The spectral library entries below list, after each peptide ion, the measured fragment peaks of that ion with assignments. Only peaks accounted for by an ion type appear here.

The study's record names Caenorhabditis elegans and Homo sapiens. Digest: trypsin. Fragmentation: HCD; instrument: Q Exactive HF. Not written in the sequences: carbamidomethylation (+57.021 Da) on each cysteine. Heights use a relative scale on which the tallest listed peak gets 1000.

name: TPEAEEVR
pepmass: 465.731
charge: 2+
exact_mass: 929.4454
mzs: [70.066, 72.081, 74.061, 84.045, 102.055, 158.093, 171.113, 173.092, 175.119, 181.098, 183.076, 199.108, 201.087, 227.103, 274.187, 298.140, 328.150, 403.230, 406.200, 415.206, 532.272, 603.310, 714.345, 732.354, 829.406]
intensities: [1000, 228, 233, 179, 274, 103, 459, 153, 387, 65, 73, 561, 81, 293, 407, 64, 69, 117, 106, 679, 180, 681, 115, 590, 104]
label: ["imm(P)", "imm(V)", "a1", "imm(E-H2O)", "imm(E)", "y1-NH3", "a2", "internal EA-CO", "y1", "b2-H2O", "internal EA-H2O", "b2", "internal EA", "internal PE", "y2", "internal PEA", "b3", "y3", "y7-H2O++", "y7++", "y4", "y5", "y6-H2O", "y6", "y7"]
Reliability: high, 99%

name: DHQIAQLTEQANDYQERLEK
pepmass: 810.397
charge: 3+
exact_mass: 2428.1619
mzs: [197.129, 200.103, 214.156, 215.140, 225.099, 231.098, 235.082, 240.098, 242.150, 253.093, 258.109, 258.145, 313.186, 363.142, 364.125, 381.151, 445.229, 466.242, 476.224, 483.256, 494.238, 545.340, 565.273, 633.310, 674.386, 676.305, 693.332, 802.445, 806.422, 812.388, 868.924, 907.453, 965.506, 968.474, 1018.492, 1025.023, 1080.540, 1177.546, 1194.580, 1248.582, 1265.611, 1376.634, 1393.668, 1522.716, 1623.764, 1736.825]
intensities: [82, 129, 84, 68, 136, 104, 64, 94, 77, 1000, 94, 74, 166, 100, 71, 549, 71, 64, 56, 80, 242, 103, 204, 75, 99, 55, 269, 130, 148, 79, 74, 76, 219, 125, 54, 91, 183, 74, 298, 71, 271, 68, 109, 149, 127, 67]
label: ["internal LT-H2O", "internal AQ", "internal QI-CO", "internal LT", "a2", "internal TE", "b2-H2O", "internal EQ-H2O", "internal QI", "b2", "internal EQ", "y2-H2O", "internal QIA", "b3-H2O", "b3-NH3", "b3", "b8-H2O++", "a4", "b4-H2O", "y7++", "b4", "y4", "b5", "y10++", "y5", "b6-NH3", "b6", "y6", "b7", "y13++", "y14++", "b8", "y7", "y16++", "b9-H2O", "y17++", "y8", "y9-NH3", "y9", "y10-NH3", "y10", "y11-NH3", "y11", "y12", "y13", "y14"]
Reliability: high, 99%

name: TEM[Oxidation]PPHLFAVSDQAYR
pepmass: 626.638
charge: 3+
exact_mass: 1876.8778
mzs: [136.076, 143.118, 169.097, 171.113, 175.119, 187.108, 203.103, 213.088, 223.155, 231.098, 235.120, 251.151, 355.151, 409.218, 445.257, 520.254, 537.279, 645.305, 652.304, 653.835, 702.358, 739.341, 750.885, 792.408, 824.402, 838.411, 909.446, 1056.511, 1169.588, 1306.642, 1403.710]
intensities: [537, 144, 337, 129, 523, 129, 1000, 195, 137, 689, 448, 232, 152, 161, 160, 152, 678, 146, 261, 232, 256, 825, 799, 181, 290, 342, 540, 723, 342, 166, 220]
label: ["imm(Y)", "internal AV-CO", "internal VS-H2O", "internal AV", "y1", "internal VS", "a2", "b2-H2O", "internal HL-CO", "b2", "internal PH", "internal HL", "b6++", "y3", "internal PPHL", "y4-NH3", "y4", "b6-CH4SO", "y5", "y11++", "y12++", "y6", "y13++", "y14-CH4SO++", "y14++", "y7", "y8", "y9", "y10", "y11", "y12"]
Reliability: high, 99%

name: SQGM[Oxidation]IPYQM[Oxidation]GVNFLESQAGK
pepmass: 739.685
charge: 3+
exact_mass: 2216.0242
mzs: [186.124, 199.072, 204.135, 205.064, 214.119, 216.098, 233.130, 233.164, 234.124, 261.124, 261.160, 262.118, 273.120, 275.172, 292.129, 318.147, 333.124, 375.203, 386.205, 389.182, 402.145, 403.231, 420.155, 469.241, 490.263, 504.247, 505.245, 515.229, 533.241, 536.215, 593.238, 601.300, 619.305, 630.289, 692.306, 703.841, 732.392, 793.358, 810.905, 842.904, 879.457, 921.415, 993.502, 1149.591, 1296.620]
intensities: [218, 132, 426, 533, 134, 597, 396, 210, 169, 266, 100, 171, 606, 551, 96, 155, 102, 143, 168, 471, 105, 146, 1000, 353, 686, 109, 452, 141, 548, 186, 211, 152, 628, 144, 131, 130, 623, 95, 121, 111, 377, 118, 797, 241, 104]
label: ["y2-H2O", "b2-NH3", "y2", "internal GM[Oxidation]", "internal VN", "b2", "internal PY-CO", "internal FL-CO", "internal NF-CO", "internal PY", "internal FL", "internal NF", "b3", "y3", "internal YQ", "internal GM[Oxidation]I", "internal QGM[Oxidation]", "internal NFL", "y4-NH3", "internal PYQ", "b4-H2O", "y4", "b4", "b5-CH4SO", "y5", "internal NFLE", "a5", "b5-H2O", "b5", "internal PYQM[Oxidation]", "internal PYQM[Oxidation]G", "y6-H2O", "y6", "b6", "internal PYQM[Oxidation]GV", "y13-H2O++", "y7", "b7", "y15-CH4SO++", "y15++", "y8", "b8", "y9", "y11", "y12"]
Reliability: high, 99%

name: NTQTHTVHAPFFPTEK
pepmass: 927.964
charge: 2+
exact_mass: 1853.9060
mzs: [129.102, 130.086, 147.113, 199.108, 230.114, 258.145, 276.158, 377.200, 456.242, 474.257, 495.744, 617.801, 683.315, 782.390, 865.442, 919.434, 990.473, 1073.550, 1273.653, 1381.647]
intensities: [438, 242, 435, 189, 182, 332, 193, 225, 310, 1000, 292, 170, 211, 187, 667, 400, 497, 284, 228, 366]
label: ["y1-H2O", "y1-NH3", "y1", "internal PT", "internal TQ", "y2-H2O", "y2", "y3", "y4-H2O", "y4", "b9++", "b11++", "b6", "b7", "y7", "b8", "b9", "y9", "y11", "b12"]
Reliability: high, 99%